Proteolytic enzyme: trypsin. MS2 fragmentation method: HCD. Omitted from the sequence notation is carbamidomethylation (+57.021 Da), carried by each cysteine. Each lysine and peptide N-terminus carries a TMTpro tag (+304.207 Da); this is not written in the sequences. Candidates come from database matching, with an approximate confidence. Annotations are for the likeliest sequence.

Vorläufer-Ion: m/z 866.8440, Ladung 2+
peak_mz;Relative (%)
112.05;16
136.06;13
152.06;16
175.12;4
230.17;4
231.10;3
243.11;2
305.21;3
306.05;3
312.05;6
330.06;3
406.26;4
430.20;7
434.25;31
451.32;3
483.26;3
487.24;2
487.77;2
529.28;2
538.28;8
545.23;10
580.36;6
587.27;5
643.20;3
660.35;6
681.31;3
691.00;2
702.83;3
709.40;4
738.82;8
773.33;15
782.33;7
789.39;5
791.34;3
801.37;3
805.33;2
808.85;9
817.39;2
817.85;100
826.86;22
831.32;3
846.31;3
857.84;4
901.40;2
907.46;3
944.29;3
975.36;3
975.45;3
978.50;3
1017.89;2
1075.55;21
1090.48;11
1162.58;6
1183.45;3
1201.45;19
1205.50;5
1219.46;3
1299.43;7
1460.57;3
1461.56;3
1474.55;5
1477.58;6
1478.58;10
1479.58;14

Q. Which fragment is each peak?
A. y5 643.20 | y8 944.29 | y11 1299.43 | b1 434.25 | b3 660.35 | b4 789.39 | b6 975.45 | b7 1090.48 | b8 1205.50 | b9^2 681.31 | b10^2 738.82 | y4-H3PO4 430.20 | y5-H3PO4 545.23 | y8-H3PO4 846.31 | y9-H3PO4 975.36 | y11-H3PO4 1201.45 | b11-H3PO4^2 773.33 | a1 406.26 | precursor-H3PO4^2 817.85 | precursor-H2O^2 857.84 | tag ion 305.21

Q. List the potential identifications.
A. EPEEGEDDRDS[Phospho]A, probability 0.99

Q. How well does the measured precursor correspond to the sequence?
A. A theoretical m/z of 866.8471 puts the error at -3.6 ppm.